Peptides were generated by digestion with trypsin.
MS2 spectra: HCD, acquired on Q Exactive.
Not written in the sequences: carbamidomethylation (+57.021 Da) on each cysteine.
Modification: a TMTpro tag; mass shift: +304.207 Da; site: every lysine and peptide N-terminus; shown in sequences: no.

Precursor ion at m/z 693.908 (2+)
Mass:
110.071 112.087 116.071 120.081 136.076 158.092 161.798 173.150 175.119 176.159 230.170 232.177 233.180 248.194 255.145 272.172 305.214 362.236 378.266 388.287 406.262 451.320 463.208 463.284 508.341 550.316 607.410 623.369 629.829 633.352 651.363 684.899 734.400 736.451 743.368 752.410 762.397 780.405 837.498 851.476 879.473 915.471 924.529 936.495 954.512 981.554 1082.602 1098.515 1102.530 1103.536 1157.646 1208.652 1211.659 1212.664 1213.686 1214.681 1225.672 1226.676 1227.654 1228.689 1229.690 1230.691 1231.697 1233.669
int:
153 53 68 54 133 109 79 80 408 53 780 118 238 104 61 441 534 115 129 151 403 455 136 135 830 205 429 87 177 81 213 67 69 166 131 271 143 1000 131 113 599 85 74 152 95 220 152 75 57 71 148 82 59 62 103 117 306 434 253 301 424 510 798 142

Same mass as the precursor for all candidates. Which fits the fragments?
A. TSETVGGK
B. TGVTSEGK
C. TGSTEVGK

C: TGSTEVGK.

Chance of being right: 0.99
Annotation:
mz,ion
305.214,tag ion
378.266,a1
406.262,b1
451.320,y1
463.284,b2
508.341,y2
550.316,b3
607.410,y3
623.369,a4
633.352,b4-H2O
651.363,b4
684.899,prec-H2O 2+
736.451,y4
752.410,a5
762.397,b5-H2O
780.405,b5
837.498,y5
851.476,a6
879.473,b6
924.529,y6
936.495,b7
981.554,y7